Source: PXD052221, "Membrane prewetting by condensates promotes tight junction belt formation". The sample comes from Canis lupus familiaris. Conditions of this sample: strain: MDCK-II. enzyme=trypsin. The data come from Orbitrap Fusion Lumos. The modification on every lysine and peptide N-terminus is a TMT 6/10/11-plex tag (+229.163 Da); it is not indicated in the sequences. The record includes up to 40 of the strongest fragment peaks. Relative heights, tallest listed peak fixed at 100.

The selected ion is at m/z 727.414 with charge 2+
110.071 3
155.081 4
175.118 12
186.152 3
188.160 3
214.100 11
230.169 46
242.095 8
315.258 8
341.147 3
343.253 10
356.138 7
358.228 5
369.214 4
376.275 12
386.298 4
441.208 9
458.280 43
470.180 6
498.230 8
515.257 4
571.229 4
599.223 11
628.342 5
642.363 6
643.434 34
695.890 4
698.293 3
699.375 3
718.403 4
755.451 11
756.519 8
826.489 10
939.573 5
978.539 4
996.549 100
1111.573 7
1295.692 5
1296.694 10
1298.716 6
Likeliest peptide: LDPSLALGPGER
Probability: 99%
Not ruled out: none
Chemical formula: C61[13C]4H109N16[15N]O20; Theoretical neutral mass: 1452.8139 Da; Explained intensity: 68%; Protein: Kinesin-like protein (KIFC1, A0A8C0RZF3); Location: 683-694; Organism: Canis lupus; Order not fixed by the main ion series: P3-S4, G8-E11
Annotated peaks:
- 996.549: y10
- 230.169: cleaved tag
- 458.280: b2
- 175.118: y1
- 755.451: b5
- 826.489: b6
- 343.253: b1
- 441.208: y4-NH3
- 315.258: a1
- 498.230: y5-NH3
- 1111.573: y11
- 642.363: b4
- 628.342: y6
- 939.573: b7
- 515.257: y5
- 978.539: y10-H2O
- 369.214: internal-PSLA
- 718.403: parent-H2O^2
- 155.081: internal-GP
- 699.375: y7
- 341.147: internal-GPGE